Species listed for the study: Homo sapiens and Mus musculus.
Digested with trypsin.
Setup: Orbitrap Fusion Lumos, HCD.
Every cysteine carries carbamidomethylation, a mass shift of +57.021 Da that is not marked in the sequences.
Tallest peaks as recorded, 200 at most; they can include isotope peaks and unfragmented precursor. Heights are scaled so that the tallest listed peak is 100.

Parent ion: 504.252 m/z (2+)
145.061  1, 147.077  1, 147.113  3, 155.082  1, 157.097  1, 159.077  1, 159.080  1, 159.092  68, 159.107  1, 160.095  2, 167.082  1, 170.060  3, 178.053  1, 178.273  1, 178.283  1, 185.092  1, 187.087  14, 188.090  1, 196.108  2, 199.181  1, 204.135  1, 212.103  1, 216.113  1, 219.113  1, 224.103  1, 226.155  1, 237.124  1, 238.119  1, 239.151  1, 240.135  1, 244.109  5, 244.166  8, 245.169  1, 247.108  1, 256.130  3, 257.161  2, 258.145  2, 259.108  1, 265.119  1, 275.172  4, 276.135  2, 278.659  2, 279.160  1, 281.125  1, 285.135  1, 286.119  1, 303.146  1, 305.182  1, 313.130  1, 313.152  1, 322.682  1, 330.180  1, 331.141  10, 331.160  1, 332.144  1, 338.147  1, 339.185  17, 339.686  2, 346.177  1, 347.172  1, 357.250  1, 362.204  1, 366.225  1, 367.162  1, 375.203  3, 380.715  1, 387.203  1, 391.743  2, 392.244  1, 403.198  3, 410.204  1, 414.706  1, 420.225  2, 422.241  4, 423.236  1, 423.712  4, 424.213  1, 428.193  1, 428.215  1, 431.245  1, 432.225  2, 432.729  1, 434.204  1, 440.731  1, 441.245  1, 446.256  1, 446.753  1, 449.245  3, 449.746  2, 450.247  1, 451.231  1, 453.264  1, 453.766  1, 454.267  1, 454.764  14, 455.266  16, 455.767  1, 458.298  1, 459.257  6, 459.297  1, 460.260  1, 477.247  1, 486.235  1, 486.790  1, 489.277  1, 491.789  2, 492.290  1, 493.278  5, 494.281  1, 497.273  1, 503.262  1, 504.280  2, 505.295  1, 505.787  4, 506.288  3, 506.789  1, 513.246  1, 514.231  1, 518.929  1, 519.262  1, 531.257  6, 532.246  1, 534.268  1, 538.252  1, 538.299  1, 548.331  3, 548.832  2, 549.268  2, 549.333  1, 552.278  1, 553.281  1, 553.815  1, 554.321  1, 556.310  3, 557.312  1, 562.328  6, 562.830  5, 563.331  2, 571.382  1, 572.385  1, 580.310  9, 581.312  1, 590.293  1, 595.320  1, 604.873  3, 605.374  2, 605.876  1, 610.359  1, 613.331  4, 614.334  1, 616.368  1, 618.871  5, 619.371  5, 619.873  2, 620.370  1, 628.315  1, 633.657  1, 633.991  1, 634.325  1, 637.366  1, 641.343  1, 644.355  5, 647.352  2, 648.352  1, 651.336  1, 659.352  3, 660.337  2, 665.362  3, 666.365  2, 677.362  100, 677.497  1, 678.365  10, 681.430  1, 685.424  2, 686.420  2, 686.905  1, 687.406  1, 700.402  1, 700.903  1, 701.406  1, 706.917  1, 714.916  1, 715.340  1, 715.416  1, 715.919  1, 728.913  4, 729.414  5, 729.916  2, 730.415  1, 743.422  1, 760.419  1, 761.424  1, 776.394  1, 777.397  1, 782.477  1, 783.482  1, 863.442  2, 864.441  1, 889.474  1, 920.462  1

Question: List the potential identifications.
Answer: SGWPSAFQK
Reliability: 99%
Lower-ranked matches: none

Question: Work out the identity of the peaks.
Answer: 145.061 is b2 | 147.113 is y1 | 157.097 is int(PS-28) | 159.077 is int(SA) | 159.092 is immonium W | 160.095 is immonium W isotope | 167.082 is int(PS-18) | 185.092 is int(PS) | 216.113 is int(GW-28) | 219.113 is int(AF) | 238.119 is int(PSA-18) | 244.109 is int(GW) | 256.130 is int(PSA) | 257.161 is y2-18 | 258.145 is y2-17 | 275.172 is y2 | 276.135 is int(FQ) | 303.146 is a3 | 313.130 is b3-18 | 330.180 is y6-18(2+) | 331.141 is b3 | 332.144 is b3 isotope | 339.185 is y6(2+) | 339.686 is y6(2+) isotope | 347.172 is int(AFQ) | 403.198 is int(PSAF) | 422.241 is y3 | 423.712 is y7-17(2+) | 424.213 is y7-17(2+) isotope | 428.193 is b4 | 432.225 is y7(2+) | 432.729 is y7(2+) isotope | 434.204 is int(SAFQ) | 493.278 is y4 | 494.281 is y4 isotope | 531.257 is int(PSAFQ) | 580.310 is y5 | 581.312 is y5 isotope | 659.352 is y6-18 | 660.337 is y6-17 | 677.362 is y6 | 678.365 is y6 isotope | 863.442 is y7 | 864.441 is y7 isotope | 920.462 is y8